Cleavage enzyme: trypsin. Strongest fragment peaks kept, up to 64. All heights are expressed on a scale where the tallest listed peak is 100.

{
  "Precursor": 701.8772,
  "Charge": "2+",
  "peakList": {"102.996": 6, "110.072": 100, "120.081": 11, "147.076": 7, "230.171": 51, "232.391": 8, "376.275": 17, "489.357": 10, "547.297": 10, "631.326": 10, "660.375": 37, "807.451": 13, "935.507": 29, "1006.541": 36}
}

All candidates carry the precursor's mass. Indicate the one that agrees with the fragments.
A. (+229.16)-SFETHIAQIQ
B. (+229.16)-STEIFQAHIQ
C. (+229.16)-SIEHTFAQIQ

Answer: B

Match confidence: confident, 99%
Explained peaks:
imm(H)	110.072
whole tag	230.171
b4	660.375
b7	1006.541
b6	935.507
b5	807.451
imm(F)	120.081
b3	547.297
y1	147.076